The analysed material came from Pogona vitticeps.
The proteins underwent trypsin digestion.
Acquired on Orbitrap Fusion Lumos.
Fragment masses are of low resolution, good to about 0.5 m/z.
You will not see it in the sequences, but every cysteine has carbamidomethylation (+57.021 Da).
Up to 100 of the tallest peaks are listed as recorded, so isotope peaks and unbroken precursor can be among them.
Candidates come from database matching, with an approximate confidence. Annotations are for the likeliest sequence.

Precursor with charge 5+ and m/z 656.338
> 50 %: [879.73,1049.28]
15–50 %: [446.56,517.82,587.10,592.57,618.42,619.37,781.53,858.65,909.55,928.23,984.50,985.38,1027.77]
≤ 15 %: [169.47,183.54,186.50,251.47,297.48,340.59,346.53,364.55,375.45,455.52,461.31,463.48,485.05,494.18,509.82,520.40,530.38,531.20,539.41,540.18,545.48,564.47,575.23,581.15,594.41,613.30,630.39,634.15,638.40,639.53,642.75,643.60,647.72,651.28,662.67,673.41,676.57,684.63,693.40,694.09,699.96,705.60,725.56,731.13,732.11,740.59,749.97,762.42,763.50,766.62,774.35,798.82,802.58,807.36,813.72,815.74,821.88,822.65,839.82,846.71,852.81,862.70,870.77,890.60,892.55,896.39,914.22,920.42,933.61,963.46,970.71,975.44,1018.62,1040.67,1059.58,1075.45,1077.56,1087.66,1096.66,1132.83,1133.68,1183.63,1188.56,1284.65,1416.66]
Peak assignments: 545.48 is y5; 673.41 is y6; 802.58 is y7; 933.61 is y8; 1096.66 is y9; 1183.63 is y10; 1284.65 is y11; 642.75 is y11++; 1027.77 is y18++; 839.82 is y22+++; 858.65 is y23+++; 461.31 is b4; 762.42 is b7; 1087.66 is b10; 890.60 is b16++; 592.57 is y10++ or b5
Candidate: HLIPMIGPVEHPVDEDLTTSYMEKAKQAK
Match confidence: firm
Alternatives: none in contention
Molecular formula: C145H233N37O45S2; Monoisotopic mass: 3276.6523 Da; Intensity explained: 16%; Cleavages seen: 13 of 28; Protein match: Synaptopodin 2-like protein (SYNPO2L, A0A6J0TH30); Protein positions: 279-307; Taxon: Pogona vitticeps; Neutral mass: 3276.654 Da; Residues the ladder does not order: H1-P4, M5-I6, P8-E10, P12-D16, L17-T18, A25-K29